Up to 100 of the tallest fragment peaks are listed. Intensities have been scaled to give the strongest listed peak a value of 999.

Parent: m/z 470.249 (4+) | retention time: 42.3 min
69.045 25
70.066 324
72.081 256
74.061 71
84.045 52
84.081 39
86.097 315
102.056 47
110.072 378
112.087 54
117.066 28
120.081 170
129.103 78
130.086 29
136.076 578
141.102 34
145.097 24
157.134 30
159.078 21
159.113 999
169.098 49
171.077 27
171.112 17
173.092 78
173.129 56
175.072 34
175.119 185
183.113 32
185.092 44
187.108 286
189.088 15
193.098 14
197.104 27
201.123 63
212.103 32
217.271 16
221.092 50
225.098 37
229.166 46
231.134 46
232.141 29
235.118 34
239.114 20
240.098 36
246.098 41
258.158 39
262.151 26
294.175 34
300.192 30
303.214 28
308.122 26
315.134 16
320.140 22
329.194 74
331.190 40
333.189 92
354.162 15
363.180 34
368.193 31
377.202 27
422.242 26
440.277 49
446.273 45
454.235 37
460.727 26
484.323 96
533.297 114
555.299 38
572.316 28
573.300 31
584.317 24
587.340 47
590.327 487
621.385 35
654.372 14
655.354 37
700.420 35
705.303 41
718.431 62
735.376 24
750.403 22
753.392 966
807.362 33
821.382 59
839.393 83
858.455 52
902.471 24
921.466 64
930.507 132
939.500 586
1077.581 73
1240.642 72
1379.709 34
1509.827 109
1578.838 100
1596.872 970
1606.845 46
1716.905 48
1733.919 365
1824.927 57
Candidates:
1) GSHSLRYFSTAVSRPGR, probability 0.99
Mods: none
Chemical formula: C81H128N28O24
Monoisotopic mass: 1876.9656 Da
Explained intensity: 59%
Cleavages seen: 11 of 16
Source protein: HLA class I histocompatibility antigen, alpha chain F (HLA-F, P30511)
Explained peaks: imm(P) (70.066) | imm(V) (72.081) | imm(T) (74.061) | imm(L/I) (86.097) | imm(H) (110.072) | imm(R-NH3) (112.087) | a2+ (117.066) | imm(F) (120.081) | imm(Y) (136.076) | internal TA-CO (145.097) | internal VS-CO (159.113) | internal VS-H2O (169.098) | internal ST-H2O (171.077) | internal AV (171.112) | internal TA (173.092) | internal SL-CO (173.129) | y1+ (175.119) | internal SL-H2O (183.113) | internal VS (187.108) | internal ST (189.088) | internal SH-CO (197.104) | internal SL (201.123) | internal SH (225.098) | y2+ (232.141) | y3+ (329.194) | y8++ (422.242) | y5-NH3+ (555.299) | y5+ (572.316) | y6-NH3+ (654.372) | y15-H2O++ (858.455) | y16-NH3++ (902.471) | y9+ (930.507) | y10+ (1077.581) | y11+ (1240.642) | y12-NH3+ (1379.709) | y13+ (1509.827) | y14-H2O+ (1578.838) | y14+ (1596.872) | y15-NH3+ (1716.905) | y15+ (1733.919)

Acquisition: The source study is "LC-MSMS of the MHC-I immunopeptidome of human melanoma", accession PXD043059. The sample is from Homo sapiens. The sample: extract: MHC class I immunoprecipitated peptides. No protease was used to prepare these peptides. The data come from orbitrap.